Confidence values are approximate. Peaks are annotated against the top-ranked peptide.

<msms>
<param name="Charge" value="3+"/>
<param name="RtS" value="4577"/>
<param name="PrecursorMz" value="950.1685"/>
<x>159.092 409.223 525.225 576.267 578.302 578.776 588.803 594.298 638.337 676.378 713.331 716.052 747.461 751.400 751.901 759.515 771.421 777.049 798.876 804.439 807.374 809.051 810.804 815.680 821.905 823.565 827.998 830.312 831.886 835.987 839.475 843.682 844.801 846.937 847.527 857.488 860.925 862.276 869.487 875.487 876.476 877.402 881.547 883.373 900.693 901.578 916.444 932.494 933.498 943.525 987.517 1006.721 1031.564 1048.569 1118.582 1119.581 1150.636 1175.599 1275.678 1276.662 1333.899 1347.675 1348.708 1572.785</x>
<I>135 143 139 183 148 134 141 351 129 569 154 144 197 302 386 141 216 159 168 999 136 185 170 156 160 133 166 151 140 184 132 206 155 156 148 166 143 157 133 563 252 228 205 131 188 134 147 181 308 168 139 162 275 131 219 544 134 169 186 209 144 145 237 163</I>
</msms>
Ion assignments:
mz,ion
409.22,y3 +FSR
676.38,y6 +PGL
804.44,y8 +GA
875.49,y9 +A
1031.56,y11 +GV
1276.66,y14 +SAS
594.30,b5
932.49,b8 +PQL
1118.58,b9 +W
1175.60,b10 +G
751.40,b13 2+ +VNL
987.52,b19 2+
1119.58,y23-NH3 2+
159.09,W immonium
751.90,b13 2+ isotope
Ranking:
#1 HLQSQPQLWGVNLASASGVAGAPGLFSR - fairly confident, 90%
PTMs: none; Calculated mass: 2847.4780 Da; Error: +2.0 ppm; Share of listed intensity explained: 39%; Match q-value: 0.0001; Precursor neutral mass: 2847.484 Da; Residues whose order the peaks leave open: H1-Q5, P6-L8, V11-L13, S15-S17, G18-V19, G21-A22, P23-L25, F26-R28

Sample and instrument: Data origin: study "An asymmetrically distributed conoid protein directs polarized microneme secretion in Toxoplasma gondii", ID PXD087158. The sample was taken from Toxoplasma gondii ME49. Biotinylated proteins enriched on streptavidin magnetic beads, separated by SDS-PAGE, in-gel reduced, alkylated and trypsin-digested; peptides analysed by LC-MS/MS on Orbitrap Astral and Orbitrap Eclipse. Experimental condition: extract: streptavidin enrichment of biotinylated proteins, in-gel tryptic digest. The digestion used trypsin.